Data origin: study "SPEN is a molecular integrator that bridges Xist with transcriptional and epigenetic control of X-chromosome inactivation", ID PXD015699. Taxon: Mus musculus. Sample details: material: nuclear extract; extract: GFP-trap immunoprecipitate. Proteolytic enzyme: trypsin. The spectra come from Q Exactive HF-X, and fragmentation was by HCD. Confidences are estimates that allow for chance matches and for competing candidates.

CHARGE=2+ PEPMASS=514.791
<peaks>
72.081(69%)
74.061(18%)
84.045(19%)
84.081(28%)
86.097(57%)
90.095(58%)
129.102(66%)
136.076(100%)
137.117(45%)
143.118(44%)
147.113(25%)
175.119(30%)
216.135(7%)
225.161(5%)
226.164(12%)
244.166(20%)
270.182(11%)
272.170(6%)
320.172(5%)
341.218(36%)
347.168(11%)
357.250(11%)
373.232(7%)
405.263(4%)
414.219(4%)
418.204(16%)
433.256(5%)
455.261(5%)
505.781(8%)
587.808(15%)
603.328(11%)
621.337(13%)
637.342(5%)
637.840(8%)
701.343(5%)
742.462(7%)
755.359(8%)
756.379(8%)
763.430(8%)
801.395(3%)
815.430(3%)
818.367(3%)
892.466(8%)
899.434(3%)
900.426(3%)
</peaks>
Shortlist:
#1 K(+8.01)ELNYFAK(+8.01) (confidence 35%)
#2 none of these (confidence 65%)
Observed mass: 1027.567 Da
What each peak is:
<peaks>
72.081(69%) = unknown
74.061(18%) = unknown
84.045(19%) = imm(E-H2O)
84.081(28%) = unknown
86.097(57%) = imm(L/I)
90.095(58%) = unknown
129.102(66%) = unknown
136.076(100%) = imm(Y)
137.117(45%) = y1-H2O
143.118(44%) = unknown
147.113(25%) = unknown
175.119(30%) = unknown
216.135(7%) = unknown
225.161(5%) = unknown
226.164(12%) = y2
244.166(20%) = unknown
270.182(11%) = unknown
272.170(6%) = unknown
320.172(5%) = unknown
341.218(36%) = unknown
347.168(11%) = unknown
357.250(11%) = unknown
373.232(7%) = y3
405.263(4%) = unknown
414.219(4%) = unknown
418.204(16%) = unknown
433.256(5%) = unknown
455.261(5%) = unknown
505.781(8%) = p-H2O^2+
587.808(15%) = unknown
603.328(11%) = unknown
621.337(13%) = unknown
637.342(5%) = unknown
637.840(8%) = unknown
701.343(5%) = unknown
742.462(7%) = unknown
755.359(8%) = unknown
756.379(8%) = unknown
763.430(8%) = y6
801.395(3%) = unknown
815.430(3%) = unknown
818.367(3%) = unknown
892.466(8%) = y7
899.434(3%) = unknown
900.426(3%) = unknown
</peaks>